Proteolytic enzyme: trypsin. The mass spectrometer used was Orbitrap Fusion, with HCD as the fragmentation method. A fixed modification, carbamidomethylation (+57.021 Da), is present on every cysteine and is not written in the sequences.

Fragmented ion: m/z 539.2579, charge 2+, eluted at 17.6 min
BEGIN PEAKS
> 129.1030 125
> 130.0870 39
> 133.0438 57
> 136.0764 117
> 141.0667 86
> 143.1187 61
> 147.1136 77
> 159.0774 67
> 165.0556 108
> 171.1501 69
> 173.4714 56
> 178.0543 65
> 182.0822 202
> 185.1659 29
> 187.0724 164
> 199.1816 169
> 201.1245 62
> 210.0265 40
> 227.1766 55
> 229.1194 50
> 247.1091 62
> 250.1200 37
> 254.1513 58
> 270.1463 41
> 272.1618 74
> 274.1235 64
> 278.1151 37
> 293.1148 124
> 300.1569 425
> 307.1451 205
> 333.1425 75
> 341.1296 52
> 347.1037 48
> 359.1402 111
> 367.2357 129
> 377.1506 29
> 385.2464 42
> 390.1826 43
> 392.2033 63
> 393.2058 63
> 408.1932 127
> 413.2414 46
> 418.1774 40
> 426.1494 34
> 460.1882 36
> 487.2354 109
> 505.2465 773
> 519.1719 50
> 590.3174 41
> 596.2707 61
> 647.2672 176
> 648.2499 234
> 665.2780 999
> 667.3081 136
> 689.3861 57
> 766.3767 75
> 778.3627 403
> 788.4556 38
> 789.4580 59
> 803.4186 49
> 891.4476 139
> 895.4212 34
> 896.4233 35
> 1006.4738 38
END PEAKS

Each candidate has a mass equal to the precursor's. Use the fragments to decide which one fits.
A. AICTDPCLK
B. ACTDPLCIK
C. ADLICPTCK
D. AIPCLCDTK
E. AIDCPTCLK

C
b and y ions matched: 2 for A, 2 for B, 12 for C, 2 for D and 5 for E.

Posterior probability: 99%
Fragment ions:
mz,ion
665.28,y5
505.25,y4
300.16,b3
778.36,y6
648.25,y5-NH3
307.15,y2
647.27,y5-H2O
199.18,int. LI-CO
187.07,b2
891.45,y7
408.19,y3
129.10,y1-H2O
359.14,int. CPT
487.24,y4-H2O
147.11,y1
333.14,y5 2+
272.16,a3
159.08,a2
274.12,int. IC
201.12,int. DL-CO
133.04,imm. C(cam)
227.18,int. LI
341.13,int. CPT-H2O
229.12,int. DL
519.17,int. CPTC
413.24,b4
390.18,y3-H2O
385.25,a4
130.09,y1-NH3
1006.47,y8